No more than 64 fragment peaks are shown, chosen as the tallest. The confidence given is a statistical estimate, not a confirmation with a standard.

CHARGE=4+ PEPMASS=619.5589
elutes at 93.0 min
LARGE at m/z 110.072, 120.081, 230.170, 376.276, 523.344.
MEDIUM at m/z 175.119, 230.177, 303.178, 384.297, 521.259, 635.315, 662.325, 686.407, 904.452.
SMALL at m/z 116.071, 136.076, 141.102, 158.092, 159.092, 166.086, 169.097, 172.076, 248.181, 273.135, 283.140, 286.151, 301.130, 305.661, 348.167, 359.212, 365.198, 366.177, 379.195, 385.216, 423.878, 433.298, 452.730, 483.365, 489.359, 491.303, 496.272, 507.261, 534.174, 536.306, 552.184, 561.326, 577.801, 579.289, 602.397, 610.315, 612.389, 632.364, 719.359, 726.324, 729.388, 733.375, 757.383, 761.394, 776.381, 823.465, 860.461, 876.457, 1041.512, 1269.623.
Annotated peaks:
  110.07 immonium H
  120.08 immonium F
  141.10 int PA-CO
  158.09 y_1-NH3
  169.10 int PA
  175.12 y_1
  230.17 cleaved tag
  283.14 int PAN
  286.15 y_2-NH3
  303.18 y_2
  305.66 b_3²⁺
  359.21 b_1
  366.18 int HLD
  379.20 b_4²⁺
  423.88 b_8³⁺
  452.73 b_5²⁺
  496.27 b_2
  521.26 b_6²⁺
  577.80 b_7²⁺
  579.29 y_4
  610.32 b_3
  635.32 b_8²⁺
  662.33 y_5-CH4SO
  719.36 b_10²⁺
  726.32 y_5
  729.39 a_4
  757.38 b_4
  761.39 y_6-CH4SO
  776.38 b_11²⁺
  860.46 y_7-CH4SO
  876.46 a_5
  904.45 b_5
  1041.51 b_6
  1269.62 b_8
Best hit: [+229.1629]-EHNFFHLDPANVVM[+15.9949]FEQR, very strong, 99%
PTMs: a TMT 6/10/11-plex tag on the N-terminus and oxidation on M14
Theoretical neutral mass: 2474.2004 Da
Precursor mass error: +2.5 ppm
Matched intensity: 62%
Source protein: UDP-N-acetylhexosamine pyrophosphorylase-like protein 1 (UAP1L1, Q3KQV9)
Location: 183-200
Organism: Homo sapiens
Measured neutral mass: 2474.206 Da
Residues whose order the peaks leave open: P9-A10, F15-E16

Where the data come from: organism=Homo sapiens. Experimental condition: run type: fraction series; material: cells; fraction: 5. The peptides result from digestion with trypsin. Tandem mass spectra were obtained on Q Exactive HF by means of HCD fragmentation.